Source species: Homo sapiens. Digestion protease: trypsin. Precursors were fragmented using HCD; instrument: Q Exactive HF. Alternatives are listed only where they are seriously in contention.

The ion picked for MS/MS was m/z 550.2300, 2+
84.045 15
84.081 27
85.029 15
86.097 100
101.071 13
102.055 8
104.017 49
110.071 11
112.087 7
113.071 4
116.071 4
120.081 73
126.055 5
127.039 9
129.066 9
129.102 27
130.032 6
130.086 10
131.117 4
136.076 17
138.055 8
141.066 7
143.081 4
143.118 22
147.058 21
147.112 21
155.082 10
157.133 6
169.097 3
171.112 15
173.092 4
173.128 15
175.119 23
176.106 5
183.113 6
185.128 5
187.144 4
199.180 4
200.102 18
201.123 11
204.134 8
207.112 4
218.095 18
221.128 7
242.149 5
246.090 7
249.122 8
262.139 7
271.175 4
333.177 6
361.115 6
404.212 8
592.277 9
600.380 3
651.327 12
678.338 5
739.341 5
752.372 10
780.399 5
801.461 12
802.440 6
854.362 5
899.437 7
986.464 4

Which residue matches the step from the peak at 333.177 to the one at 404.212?
Gap 71.035: alanine (A), residue mass 71.037.

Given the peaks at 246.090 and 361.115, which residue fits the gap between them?
Observed difference: 115.025. Matching residue: aspartate (D). Residue mass: 115.027.

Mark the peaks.
84.081 (imm(K-NH3)), 120.081 (imm(F)), 129.102 (y1-H2O), 130.086 (y1-NH3), 147.058 (a1), 147.112 (y1), 218.095 (a2), 246.090 (b2), 262.139 (y2), 333.177 (y3), 361.115 (b3), 404.212 (y4), 592.277 (y6), 739.341 (y7), 854.362 (y8)

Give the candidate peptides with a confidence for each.
C[Propionamide]ADFGMAADK - high, 99%

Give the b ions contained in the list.
b2 and b3.

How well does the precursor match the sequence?
Calculated m/z 550.2310 implies an error of -1.8 ppm.